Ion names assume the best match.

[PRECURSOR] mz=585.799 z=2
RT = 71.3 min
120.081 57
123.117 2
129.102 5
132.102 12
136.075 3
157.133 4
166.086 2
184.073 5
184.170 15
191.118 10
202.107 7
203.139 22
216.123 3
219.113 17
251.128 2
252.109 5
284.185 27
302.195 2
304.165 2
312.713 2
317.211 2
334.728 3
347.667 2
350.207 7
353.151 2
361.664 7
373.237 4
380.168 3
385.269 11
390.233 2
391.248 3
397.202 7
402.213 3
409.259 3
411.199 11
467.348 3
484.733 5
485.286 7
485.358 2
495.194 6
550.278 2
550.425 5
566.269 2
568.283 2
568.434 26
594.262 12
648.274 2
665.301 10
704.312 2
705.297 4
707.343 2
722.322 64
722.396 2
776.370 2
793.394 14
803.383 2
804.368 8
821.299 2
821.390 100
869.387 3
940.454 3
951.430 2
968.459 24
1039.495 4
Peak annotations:
mz,ion
120.081,imm F
132.102,y(1)
191.118,int(FA-CO)
203.139,y(2)
219.113,int(FA)
252.109,b(2)
304.165,int(GVF)
350.207,y(3)
353.151,b(7)-NH3^2
361.664,b(7)^2
380.168,b(3)
411.199,b(8)^2
484.733,b(9)^2
495.194,b(4)
566.269,a(5)
594.262,b(5)
648.274,b(6)-NH3
665.301,b(6)
704.312,b(7)-H2O
705.297,b(7)-NH3
722.322,b(7)
793.394,a(8)
803.383,b(8)-H2O
804.368,b(8)-NH3
821.390,b(8)
951.430,b(9)-NH3
968.459,b(9)
1039.495,b(10)
Suggested sequence: NHQDVAGVFAL [99%]
Mods: none; Molecular formula: C52H79N15O16; Intensity explained: 70%; Bond coverage: 9 of 10; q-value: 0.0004; Protein: Lysophospholipase-like protein 1 (LYPLAL1, Q5VWZ2); Position in protein: 137-147; Taxon: Homo sapiens; Order taken from the database: N1-H2

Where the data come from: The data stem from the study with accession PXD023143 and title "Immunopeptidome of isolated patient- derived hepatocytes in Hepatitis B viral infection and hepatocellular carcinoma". The specimen is from Homo sapiens. Data were acquired on peptides that had not been treated with a protease. Fragmentation was carried out by HCD, with Orbitrap Fusion Lumos as the instrument.